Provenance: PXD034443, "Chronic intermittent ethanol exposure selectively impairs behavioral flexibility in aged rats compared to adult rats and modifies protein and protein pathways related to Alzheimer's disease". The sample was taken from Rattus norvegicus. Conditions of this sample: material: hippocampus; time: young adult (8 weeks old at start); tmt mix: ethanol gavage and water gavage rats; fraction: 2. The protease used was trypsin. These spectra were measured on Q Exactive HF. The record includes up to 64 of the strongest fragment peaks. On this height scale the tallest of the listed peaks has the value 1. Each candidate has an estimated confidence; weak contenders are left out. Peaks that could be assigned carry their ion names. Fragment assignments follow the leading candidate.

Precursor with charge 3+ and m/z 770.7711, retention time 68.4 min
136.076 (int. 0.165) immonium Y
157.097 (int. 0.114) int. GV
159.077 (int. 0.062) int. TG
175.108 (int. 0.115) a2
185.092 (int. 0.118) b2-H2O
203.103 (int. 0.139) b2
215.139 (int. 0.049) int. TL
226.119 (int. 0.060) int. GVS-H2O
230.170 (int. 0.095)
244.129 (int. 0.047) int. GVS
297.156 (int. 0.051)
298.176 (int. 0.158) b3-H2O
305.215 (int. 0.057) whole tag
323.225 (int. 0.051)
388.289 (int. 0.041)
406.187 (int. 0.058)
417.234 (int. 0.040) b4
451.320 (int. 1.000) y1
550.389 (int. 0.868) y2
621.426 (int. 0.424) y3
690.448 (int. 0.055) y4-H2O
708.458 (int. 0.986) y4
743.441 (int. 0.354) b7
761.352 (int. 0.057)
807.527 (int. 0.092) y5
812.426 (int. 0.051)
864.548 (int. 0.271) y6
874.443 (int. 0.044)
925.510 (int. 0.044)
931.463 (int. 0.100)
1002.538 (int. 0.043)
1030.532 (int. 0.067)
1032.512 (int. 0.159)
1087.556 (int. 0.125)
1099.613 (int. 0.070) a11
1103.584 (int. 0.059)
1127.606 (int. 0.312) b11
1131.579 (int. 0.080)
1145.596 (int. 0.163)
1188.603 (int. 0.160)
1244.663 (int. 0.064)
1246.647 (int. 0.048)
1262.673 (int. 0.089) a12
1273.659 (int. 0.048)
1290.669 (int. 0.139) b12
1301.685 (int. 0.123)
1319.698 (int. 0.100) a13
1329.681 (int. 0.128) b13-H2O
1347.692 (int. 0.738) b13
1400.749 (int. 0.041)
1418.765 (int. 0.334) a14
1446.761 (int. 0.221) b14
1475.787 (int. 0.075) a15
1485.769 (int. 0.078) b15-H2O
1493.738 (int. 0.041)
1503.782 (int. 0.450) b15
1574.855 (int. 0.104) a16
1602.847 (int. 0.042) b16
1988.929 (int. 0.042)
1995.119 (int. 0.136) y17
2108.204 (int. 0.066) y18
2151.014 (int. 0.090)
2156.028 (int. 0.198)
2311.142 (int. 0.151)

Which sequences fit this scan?
- TTLTGLRPGTEYGVGVSAVK(tmtpro) (99%)